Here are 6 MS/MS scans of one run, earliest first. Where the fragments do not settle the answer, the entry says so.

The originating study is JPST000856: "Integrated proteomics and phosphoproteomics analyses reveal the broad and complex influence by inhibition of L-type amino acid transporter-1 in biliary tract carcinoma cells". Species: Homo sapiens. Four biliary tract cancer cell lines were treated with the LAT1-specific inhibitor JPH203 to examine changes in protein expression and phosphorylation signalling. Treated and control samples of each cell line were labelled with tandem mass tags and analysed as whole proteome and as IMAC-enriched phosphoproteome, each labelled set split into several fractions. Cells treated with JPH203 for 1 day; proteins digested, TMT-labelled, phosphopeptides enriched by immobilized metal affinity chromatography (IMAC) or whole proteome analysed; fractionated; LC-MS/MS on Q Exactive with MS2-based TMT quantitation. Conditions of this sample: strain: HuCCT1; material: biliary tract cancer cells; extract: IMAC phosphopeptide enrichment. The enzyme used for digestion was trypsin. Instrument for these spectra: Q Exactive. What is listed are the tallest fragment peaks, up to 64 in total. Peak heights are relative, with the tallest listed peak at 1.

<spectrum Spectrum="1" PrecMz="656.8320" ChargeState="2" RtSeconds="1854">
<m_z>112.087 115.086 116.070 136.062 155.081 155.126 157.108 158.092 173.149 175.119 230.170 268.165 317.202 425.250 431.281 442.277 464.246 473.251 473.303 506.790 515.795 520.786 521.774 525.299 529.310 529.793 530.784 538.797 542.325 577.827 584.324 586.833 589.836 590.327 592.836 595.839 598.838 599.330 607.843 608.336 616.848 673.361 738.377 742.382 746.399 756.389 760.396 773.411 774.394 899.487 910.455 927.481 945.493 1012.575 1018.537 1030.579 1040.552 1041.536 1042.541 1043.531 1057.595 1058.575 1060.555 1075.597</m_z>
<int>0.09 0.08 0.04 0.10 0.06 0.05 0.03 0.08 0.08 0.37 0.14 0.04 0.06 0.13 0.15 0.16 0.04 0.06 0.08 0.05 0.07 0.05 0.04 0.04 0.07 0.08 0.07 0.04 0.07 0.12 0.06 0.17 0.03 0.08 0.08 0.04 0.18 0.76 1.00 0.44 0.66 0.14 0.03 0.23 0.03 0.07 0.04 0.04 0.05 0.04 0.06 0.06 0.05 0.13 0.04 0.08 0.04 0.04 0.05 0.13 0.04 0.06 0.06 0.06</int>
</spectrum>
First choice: (tmt)-SRS(ph)GSSPGLR
Conf.: 98%
Runners-up: none
Elemental formula: C47[13C]4H91N17[15N]O20P; Monoisotopic mass: 1311.6499 Da; Precursor mass error: -0.4 ppm; Explained intensity: 38%; Cleavages seen: 6 of 9; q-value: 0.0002; Neutral mass: 1311.649 Da; Residues the ladder does not order: G4-S5, P7-L9
Fragment matches: precursor-H3PO4^2 at 607.843; y1 at 175.119; y8-H3PO4 at 742.382; y4 at 442.277; y7 at 673.361; cleaved tag at 230.170; y4-NH3 at 425.250; Imm-R-NH3 at 112.087; y1-NH3 at 158.092; b2 at 473.303; y5 at 529.310; b3-H3PO4 at 542.325; b8-H3PO4 at 927.481; b1 at 317.202; b9-H3PO4^2 at 520.786; b6-H3PO4 at 773.411; b8-H3PO4^2 at 464.246; internal PGL at 268.165; y1-H2O at 157.108

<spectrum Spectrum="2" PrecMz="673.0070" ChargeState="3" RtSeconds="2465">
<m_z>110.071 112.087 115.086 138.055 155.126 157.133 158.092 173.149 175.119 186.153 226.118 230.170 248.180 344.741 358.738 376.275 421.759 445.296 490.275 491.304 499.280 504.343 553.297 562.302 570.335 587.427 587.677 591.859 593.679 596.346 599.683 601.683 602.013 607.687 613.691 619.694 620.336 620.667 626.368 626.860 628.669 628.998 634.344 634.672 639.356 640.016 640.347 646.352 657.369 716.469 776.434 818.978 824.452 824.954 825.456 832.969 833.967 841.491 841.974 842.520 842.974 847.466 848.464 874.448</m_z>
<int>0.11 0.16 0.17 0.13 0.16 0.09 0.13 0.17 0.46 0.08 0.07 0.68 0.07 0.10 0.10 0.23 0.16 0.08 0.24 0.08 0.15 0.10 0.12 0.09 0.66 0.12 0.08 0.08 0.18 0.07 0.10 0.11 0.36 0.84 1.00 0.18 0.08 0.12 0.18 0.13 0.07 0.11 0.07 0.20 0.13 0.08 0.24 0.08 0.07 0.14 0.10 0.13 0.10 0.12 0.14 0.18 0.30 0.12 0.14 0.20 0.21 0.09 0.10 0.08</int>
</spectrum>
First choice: (tmt)-K(tmt)EGS(ph)PSRS(ph)PQGLR
Conf.: 90%
Runners-up: (tmt)-K(tmt)EGS(ph)PS(ph)RSPQGLR, 10%
Elemental formula: C73[13C]8H141N23[15N]2O30P2; Monoisotopic mass: 2015.9961 Da; Precursor mass error: +1.5 ppm; Explained intensity: 30%; Cleavages seen: 4 of 12; Neutral mass: 2015.999 Da; Residues the ladder does not order: G3-S8, P9-L12
Fragment matches, taking the likeliest candidate: cleaved tag at 230.170; y5 at 570.335; y1 at 175.119; precursor-H3PO4^3 at 640.347; y9-H3PO4^2 at 490.275; b4-H3PO4 at 842.520; Imm-R-NH3 at 112.087; b4-H3PO4^2 at 421.759; b2 at 716.469; y6-H3PO4 at 639.356; y1-NH3 at 158.092; b1 at 587.427; b2^2 at 358.738

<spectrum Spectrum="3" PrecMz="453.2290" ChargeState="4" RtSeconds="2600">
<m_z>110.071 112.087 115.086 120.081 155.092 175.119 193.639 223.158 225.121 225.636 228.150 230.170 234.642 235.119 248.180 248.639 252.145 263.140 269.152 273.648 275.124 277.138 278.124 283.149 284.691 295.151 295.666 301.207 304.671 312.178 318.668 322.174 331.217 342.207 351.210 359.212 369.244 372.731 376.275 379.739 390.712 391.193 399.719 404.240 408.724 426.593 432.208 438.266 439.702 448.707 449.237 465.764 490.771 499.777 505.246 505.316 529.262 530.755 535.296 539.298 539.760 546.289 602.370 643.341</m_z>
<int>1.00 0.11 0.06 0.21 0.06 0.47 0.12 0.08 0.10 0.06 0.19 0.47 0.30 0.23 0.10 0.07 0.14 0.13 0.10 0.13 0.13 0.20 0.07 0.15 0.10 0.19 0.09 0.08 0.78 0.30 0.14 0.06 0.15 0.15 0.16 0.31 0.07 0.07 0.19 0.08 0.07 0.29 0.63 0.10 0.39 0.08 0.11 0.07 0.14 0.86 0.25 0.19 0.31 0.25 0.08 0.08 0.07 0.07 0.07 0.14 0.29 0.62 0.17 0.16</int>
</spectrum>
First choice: (tmt)-RS(ph)LDDLSAPPHHR
Conf.: 99%
Runners-up: none
Elemental formula: C71[13C]4H122N24[15N]O25P; Monoisotopic mass: 1808.8886 Da; Precursor mass error: -0.9 ppm; Explained intensity: 59%; Cleavages seen: 10 of 12; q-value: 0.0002; Neutral mass: 1808.887 Da; Residues the ladder does not order: L3-D4, S7-A8
Fragment matches: Imm-H at 110.071; b5^2 at 448.707; b5-H3PO4^2 at 399.719; y4 at 546.289; y1 at 175.119; cleaved tag at 230.170; y2 at 312.178; b7-H2O^2 at 539.760; b4^2 at 391.193; b7-H3PO4^2 at 499.777; y3 at 449.237; internal PH at 235.119; b2^2 at 277.138; b2-H3PO4^2 at 228.150; y2-NH3 at 295.151; y5 at 643.341; b4-H3PO4^2 at 342.207; b5-H2O^2 at 439.702; y4^2 at 273.648; internal HH at 275.124; b1^2 at 193.639; Imm-R-NH3 at 112.087; y3-NH3 at 432.208; b3-H3PO4^2 at 284.691; y3^2 at 225.121; b6^2 at 505.246; b8-H3PO4^2 at 535.296; y4-NH3 at 529.262; y5^2 at 322.174

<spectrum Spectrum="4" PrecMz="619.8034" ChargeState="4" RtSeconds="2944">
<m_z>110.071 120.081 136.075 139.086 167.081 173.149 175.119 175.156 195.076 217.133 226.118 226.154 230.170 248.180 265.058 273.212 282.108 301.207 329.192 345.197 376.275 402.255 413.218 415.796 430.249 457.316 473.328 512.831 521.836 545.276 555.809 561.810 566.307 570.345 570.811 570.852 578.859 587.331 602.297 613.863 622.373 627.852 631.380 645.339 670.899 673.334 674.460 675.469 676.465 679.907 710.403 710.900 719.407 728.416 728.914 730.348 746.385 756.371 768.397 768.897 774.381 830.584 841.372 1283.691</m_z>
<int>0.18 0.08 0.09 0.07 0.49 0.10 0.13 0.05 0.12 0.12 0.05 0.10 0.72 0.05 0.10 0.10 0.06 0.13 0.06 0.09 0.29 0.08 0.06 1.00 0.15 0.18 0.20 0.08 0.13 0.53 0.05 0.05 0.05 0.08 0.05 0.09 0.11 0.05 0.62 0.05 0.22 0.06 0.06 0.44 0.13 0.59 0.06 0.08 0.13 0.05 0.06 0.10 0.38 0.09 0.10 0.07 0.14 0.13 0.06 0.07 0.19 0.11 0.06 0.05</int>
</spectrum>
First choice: (tmt)-AEDGATPS(ph)PSNET(ph)PK(tmt)K(tmt)
Conf.: 98%
Runners-up: none
Elemental formula: C91[13C]12H171N22[15N]3O40P2; Monoisotopic mass: 2475.1904 Da; Precursor mass error: -2.4 ppm; Explained intensity: 60%; Cleavages seen: 8 of 15; Neutral mass: 2475.184 Da; Residues the ladder does not order: P7-T13, P14-K15
Fragment matches: y3^2 at 415.796; cleaved tag at 230.170; b4 at 602.297; b5 at 673.334; b3 at 545.276; a5 at 645.339; y1 at 376.275; y7-H3PO4^2 at 622.373; b6 at 774.381; y4-H3PO4^2 at 457.316; b2 at 430.249; a6 at 746.385; b1 at 301.207; y8-H3PO4^2 at 670.899; b6-H2O at 756.371; y5-H3PO4^2 at 521.836; y6-H3PO4^2 at 578.859; y3 at 830.584; internal PS(ph) at 265.058; a1 at 273.212; a2 at 402.255

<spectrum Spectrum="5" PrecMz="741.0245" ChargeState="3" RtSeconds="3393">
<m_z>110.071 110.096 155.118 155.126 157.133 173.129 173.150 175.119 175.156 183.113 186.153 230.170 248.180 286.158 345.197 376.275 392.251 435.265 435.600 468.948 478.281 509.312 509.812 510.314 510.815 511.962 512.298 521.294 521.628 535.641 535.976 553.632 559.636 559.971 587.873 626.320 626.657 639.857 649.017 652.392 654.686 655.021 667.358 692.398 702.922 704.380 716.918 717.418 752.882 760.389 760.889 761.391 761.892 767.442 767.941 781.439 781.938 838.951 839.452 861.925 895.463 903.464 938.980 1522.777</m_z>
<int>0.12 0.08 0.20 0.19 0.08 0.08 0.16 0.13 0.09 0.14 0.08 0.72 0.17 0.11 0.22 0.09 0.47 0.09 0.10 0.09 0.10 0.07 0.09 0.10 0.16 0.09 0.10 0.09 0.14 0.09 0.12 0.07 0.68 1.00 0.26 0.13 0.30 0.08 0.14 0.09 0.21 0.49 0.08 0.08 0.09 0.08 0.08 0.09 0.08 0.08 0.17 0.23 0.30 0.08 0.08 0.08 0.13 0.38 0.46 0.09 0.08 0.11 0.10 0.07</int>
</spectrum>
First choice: (tmt)-DK(tmt)K(tmt)DEEEDMS(ph)LD
Conf.: 90%
Runners-up: none
Elemental formula: C81[13C]12H153N17[15N]3O37PS; Monoisotopic mass: 2220.0477 Da; Precursor mass error: +1.8 ppm; Explained intensity: 24%; Cleavages seen: 6 of 11; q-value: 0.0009; Neutral mass: 2220.052 Da; Residues the ladder does not order: K2-D4, M9-D12
Fragment matches: cleaved tag at 230.170; b8^2 isotope at 839.452; b8^2 at 838.951; b4^2 at 587.873; b1 at 345.197; b7^2 isotope at 781.938; b10-H3PO4^2 at 938.980; b6^2 isotope at 717.418; b5^2 at 652.392; b9-H2O^2 at 895.463; b6^2 at 716.918; b7^2 at 781.439

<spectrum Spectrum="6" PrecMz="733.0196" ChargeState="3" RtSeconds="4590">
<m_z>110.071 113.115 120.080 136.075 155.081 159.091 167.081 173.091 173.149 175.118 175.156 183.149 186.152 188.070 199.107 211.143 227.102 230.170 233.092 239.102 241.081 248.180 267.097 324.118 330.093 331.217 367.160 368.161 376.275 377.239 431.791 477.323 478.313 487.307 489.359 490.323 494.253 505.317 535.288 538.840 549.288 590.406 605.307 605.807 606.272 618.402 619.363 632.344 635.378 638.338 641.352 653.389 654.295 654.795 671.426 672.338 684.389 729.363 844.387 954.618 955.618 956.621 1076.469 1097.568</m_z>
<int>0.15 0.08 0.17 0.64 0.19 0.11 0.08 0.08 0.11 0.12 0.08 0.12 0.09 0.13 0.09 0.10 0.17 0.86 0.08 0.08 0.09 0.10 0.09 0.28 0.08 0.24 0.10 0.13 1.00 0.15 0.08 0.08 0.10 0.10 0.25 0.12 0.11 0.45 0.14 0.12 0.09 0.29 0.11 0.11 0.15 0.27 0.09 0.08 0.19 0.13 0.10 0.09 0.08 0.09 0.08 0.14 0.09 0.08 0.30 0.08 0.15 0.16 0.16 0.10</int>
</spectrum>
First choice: (tmt)-TPEDGDYS(ph)YEIIEK(tmt)
Conf.: 55%
Runners-up: (tmt)-TPEDGDYSY(ph)EIIEK(tmt), 35%; (tmt)-TPEDGDY(ph)SYEIIEK(tmt), 10%
Neutral mass: 2196.037 Da
Fragment matches, taking the likeliest candidate: y1 at 376.275; cleaved tag at 230.170; Imm-Y at 136.075; y2 at 505.317; b6 at 844.387; y3 at 618.402; b1 at 331.217; b8-H3PO4 at 1076.469; b4 at 672.338; y2-H2O at 487.307; b5 at 729.363